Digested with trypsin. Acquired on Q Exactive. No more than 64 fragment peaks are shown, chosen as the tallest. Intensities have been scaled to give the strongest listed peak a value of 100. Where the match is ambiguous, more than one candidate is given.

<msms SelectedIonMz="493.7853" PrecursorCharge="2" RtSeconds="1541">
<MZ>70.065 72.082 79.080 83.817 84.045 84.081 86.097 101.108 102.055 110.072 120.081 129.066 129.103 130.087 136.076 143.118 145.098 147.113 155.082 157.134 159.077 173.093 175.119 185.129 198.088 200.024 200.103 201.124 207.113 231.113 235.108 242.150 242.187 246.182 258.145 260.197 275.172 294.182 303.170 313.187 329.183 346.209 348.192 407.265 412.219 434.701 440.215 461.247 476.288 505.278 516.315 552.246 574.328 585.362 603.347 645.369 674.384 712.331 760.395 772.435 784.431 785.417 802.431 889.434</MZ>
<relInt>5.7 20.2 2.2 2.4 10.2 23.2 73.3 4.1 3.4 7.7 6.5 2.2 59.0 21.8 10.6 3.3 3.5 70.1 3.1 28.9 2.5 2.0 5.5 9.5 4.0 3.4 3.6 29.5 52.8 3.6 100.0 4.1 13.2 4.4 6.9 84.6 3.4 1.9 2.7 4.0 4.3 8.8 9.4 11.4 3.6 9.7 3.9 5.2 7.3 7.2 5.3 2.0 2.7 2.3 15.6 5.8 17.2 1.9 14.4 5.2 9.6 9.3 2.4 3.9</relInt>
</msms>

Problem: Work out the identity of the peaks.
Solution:
- immonium L/I, 86.097
- y1, 147.113
- y1-H2O, 129.103
- a2, 157.134
- immonium K-NH3, 84.081
- y1-NH3, 130.087
- y7, 674.384
- y6, 603.347
- immonium Q-NH3, 84.045
- y8-H2O, 784.431
- b2, 185.129
- y8-NH3, 785.417
- y3, 346.209
- y2-NH3, 258.145
- y5, 516.315
- y3-NH3, 329.183
- internal GLA, 242.150
- immonium K, 101.108
- b3, 313.187
- y2, 275.172

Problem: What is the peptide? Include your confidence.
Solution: ALQASGLAQK [99%]
Apparently also in the isolation window: VEDALNATR (2+), giving y1 175.119, y4 461.247, y5 574.328, y6 645.369, y7 760.395, y8 889.434